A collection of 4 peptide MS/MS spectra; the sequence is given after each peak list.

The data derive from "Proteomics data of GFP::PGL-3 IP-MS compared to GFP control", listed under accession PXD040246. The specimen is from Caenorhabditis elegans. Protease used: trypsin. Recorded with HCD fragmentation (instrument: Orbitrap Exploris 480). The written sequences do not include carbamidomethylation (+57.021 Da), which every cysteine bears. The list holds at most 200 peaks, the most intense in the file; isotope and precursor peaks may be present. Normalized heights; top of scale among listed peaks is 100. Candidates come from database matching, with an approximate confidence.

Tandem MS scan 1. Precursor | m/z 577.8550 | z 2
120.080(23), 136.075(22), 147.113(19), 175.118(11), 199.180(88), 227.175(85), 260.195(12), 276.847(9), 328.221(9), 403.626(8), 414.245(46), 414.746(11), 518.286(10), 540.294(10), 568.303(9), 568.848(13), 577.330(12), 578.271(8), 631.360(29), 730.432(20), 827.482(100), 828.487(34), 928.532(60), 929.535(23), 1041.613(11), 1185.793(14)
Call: ILTPVLEELK
Confidence: confident
Mods: none
Protein: Glucose-6-phosphate 1-dehydrogenase (gspd-1, Q27464)
Peak assignments:
y1	147.113
a2	199.180
b2	227.175
y2	260.195
b3	328.221
y7(2+)	414.245
y7(2+)+i	414.746
y4	518.286
precursor-H2O(2+)	568.848
y5	631.360
y6	730.432
y7	827.482
y7+i	828.487
y8	928.532
y8+i	929.535
y9	1041.613

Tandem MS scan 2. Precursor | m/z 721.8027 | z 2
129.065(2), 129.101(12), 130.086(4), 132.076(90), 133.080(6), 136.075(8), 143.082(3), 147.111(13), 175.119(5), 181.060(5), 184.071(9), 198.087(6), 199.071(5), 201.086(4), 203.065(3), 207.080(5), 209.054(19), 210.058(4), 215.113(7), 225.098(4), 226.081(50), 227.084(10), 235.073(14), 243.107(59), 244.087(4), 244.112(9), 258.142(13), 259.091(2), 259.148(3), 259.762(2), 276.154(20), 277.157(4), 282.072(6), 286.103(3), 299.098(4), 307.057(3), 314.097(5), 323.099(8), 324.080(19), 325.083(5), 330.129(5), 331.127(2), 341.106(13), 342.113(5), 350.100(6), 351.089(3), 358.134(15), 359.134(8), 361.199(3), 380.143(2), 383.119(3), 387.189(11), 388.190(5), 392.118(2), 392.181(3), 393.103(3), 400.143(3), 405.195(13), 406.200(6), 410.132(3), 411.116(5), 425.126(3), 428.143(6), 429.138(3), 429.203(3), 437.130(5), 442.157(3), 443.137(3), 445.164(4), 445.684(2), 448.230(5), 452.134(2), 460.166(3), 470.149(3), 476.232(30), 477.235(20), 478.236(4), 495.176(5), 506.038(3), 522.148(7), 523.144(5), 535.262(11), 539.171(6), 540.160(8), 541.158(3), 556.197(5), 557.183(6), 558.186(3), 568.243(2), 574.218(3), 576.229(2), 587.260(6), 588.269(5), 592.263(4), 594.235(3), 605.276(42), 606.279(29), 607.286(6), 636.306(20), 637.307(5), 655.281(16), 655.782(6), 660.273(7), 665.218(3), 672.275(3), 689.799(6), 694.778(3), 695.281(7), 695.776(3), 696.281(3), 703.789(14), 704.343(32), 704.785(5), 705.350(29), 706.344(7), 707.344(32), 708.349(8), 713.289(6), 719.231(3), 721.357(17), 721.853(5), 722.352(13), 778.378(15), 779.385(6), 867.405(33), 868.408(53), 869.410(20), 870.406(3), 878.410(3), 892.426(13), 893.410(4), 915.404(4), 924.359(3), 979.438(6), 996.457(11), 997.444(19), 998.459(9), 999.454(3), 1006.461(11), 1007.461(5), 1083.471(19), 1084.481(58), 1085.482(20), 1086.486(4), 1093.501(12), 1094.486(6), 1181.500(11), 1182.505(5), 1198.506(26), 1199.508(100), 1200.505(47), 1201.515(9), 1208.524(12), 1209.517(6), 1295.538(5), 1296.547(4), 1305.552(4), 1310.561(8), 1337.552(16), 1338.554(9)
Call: M(ox)SDSNNAATSSWR
Confidence: fairly confident
Mods: oxidation on M1
Protein: DNA replication licensing factor mcm-6 (mcm-6, P34647)
Peak assignments:
y1	175.119
a2	207.080
b2	235.073
b3-CH4SO	286.103
b3	350.100
y2	361.199
b4	437.130
y3	448.230
y4	535.262
y5	636.306
y5+i	637.307
b6	665.218
precursor-CH4SO(2+)	689.799
y6	707.344
y6+i	708.349
precursor-NH3(2+)	713.289
b7-NH3	719.231
y7	778.378
y7+i	779.385
y8	892.426
y9	1006.461
y9+i	1007.461
y10	1093.501
y11	1208.524
y11+i	1209.517
y12	1295.538
y12+i	1296.547

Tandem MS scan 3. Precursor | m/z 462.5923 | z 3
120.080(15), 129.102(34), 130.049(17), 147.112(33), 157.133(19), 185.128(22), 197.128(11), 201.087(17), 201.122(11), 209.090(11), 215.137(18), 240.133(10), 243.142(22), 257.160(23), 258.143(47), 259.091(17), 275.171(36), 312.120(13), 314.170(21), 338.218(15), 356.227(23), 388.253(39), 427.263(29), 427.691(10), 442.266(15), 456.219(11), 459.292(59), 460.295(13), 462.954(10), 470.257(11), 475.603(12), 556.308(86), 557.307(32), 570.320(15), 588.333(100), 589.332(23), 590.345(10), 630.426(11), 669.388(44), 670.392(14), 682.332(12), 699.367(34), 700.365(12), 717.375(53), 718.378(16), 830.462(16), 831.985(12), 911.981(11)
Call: NKLAELEEALQK
Confidence: confident
Mods: none
Protein: Keratin, type II cytoskeletal 5 (KRT5, P13647)
Peak assignments:
y1-H2O	129.102
y1	147.112
int. LA-CO	157.133
int. LA	185.128
int. AE	201.087
b2	243.142
y2-H2O	257.160
y2-NH3	258.143
int. EE	259.091
y2	275.171
int. LAE	314.170
b3-H2O	338.218
b3	356.227
y3	388.253
b4	427.263
y4-NH3	442.266
y4	459.292
y4+i	460.295
b5	556.308
b5+i	557.307
y5-H2O	570.320
y5	588.333
y5+i	589.332
b6	669.388
b6+i	670.392
y6-H2O	699.367
y6-H2O+i	700.365
y6	717.375
y6+i	718.378
y7	830.462

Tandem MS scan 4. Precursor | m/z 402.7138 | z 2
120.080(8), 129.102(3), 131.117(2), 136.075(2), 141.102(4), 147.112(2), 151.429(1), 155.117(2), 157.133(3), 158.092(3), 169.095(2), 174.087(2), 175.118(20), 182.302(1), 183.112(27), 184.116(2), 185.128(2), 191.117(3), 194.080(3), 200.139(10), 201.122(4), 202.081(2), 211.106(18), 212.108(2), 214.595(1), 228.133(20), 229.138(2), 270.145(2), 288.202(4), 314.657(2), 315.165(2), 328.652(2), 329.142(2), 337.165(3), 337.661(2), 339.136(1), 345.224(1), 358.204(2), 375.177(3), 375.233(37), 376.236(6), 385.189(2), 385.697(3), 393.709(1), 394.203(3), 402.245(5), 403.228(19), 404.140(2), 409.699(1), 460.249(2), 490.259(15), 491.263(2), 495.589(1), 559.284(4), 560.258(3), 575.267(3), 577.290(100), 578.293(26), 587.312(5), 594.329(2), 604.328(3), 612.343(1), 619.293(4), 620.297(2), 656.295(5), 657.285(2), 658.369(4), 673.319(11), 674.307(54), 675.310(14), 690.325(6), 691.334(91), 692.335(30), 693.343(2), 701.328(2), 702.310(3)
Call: LNSDSLR
Confidence: confident
Mods: none
Protein: Uncharacterized protein R05D3.9 (R05D3.9/R05D3.10, P34542)
Peak assignments:
y1-NH3	158.092
int. NS-CO	174.087
y1	175.118
int. SL-H2O	183.112
int. SL-H2O+i	184.116
a2	200.139
int. SL	201.122
int. NS	202.081
b2-NH3	211.106
b2-NH3+i	212.108
b2	228.133
b2+i	229.138
y2	288.202
b3	315.165
y6-H2O(2+)	337.165
y6-NH3(2+)	337.661
y3-NH3	358.204
y3	375.233
y3+i	376.236
precursor-H2O(2+)	393.709
precursor-NH3(2+)	394.203
int. NSDS	404.140
y4	490.259
y4+i	491.263
y5-H2O	559.284
y5	577.290
y5+i	578.293
y6-H2O	673.319
y6-NH3	674.307
y6-NH3+i	675.310
y6	691.334
y6+i	692.335
y6+2i	693.343